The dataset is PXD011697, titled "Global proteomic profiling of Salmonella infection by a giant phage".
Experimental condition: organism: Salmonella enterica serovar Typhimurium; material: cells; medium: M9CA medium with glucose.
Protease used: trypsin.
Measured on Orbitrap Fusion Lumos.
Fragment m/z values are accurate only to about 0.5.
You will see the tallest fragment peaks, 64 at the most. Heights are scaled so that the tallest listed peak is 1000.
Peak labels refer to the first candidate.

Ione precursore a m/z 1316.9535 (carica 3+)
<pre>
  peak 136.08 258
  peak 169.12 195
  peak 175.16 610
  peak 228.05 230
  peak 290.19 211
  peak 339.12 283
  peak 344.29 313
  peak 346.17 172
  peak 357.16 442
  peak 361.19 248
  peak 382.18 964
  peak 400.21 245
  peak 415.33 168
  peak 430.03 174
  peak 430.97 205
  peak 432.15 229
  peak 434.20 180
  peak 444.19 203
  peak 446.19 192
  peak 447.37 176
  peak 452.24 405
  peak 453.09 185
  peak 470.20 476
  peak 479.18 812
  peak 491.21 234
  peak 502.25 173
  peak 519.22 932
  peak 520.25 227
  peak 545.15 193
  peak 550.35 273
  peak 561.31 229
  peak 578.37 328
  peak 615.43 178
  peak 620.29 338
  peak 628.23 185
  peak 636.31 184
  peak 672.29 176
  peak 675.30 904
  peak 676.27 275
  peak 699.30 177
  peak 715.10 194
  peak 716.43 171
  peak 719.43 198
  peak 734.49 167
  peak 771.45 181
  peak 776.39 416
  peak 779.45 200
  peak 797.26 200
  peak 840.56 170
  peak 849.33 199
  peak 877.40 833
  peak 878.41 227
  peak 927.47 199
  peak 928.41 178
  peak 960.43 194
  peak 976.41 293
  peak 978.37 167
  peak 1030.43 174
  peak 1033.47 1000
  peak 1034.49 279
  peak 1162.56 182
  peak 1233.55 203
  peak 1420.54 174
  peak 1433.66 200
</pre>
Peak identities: y1 +R 175.16; y2 +D 290.19; y3 +A 361.19; y4 +A 432.15; y5 +S 519.22; y7 +GV 675.30; y8 +T 776.39; y9 +T 877.40; y10 +V 976.41; y11 +G 1033.47; y12 +E 1162.56; y13 +A 1233.55; y15 +EA 1433.66; b3 +QLD 357.16; b4 +L 470.20; b8 960.43; y5-NH3 502.25; b3-H2O 339.12; b4-H2O 452.24; b5-NH3 550.35; imm Y 136.08; y5 isotope 520.25; y7 isotope 676.27; y9 isotope 878.41; y11 isotope 1034.49
Hits:
  QLDLPM[Oxidation]M[Oxidation]VENNTSAYGTGFTVTIEAAEGVTTGVSAADR 90%
Formula: C166H266N44O63S2
Error: -0.5 ppm
Intensity explained: 51%
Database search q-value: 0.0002
Measured neutral mass: 3947.839 Da